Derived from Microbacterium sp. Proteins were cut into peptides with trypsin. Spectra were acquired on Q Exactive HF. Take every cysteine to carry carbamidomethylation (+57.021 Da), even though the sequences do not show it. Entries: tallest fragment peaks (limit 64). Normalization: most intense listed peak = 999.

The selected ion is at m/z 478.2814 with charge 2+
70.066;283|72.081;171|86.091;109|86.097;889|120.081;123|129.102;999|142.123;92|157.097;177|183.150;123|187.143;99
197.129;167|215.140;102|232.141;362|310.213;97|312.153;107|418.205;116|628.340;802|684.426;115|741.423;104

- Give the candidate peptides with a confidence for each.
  {"LTLPLADGR": "99%"}

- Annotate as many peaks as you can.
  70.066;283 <immonium P>|72.081;171 <unknown>|86.091;109 <unknown>|86.097;889 <immonium L/I>|120.081;123 <unknown>|129.102;999 <unknown>|142.123;92 <unknown>|157.097;177 <unknown>|183.150;123 <unknown>|187.143;99 <a2>
197.129;167 <b2-H2O>|215.140;102 <b2>|232.141;362 <y2>|310.213;97 <b3-H2O>|312.153;107 <unknown>|418.205;116 <y4>|628.340;802 <y6>|684.426;115 <unknown>|741.423;104 <y7>

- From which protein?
  Alpha/beta hydrolase (PWF71_10355, A0AAJ5SLA4, Microbacterium maritypicum), residues 30 to 38; it is shared, with other genes numbering 2.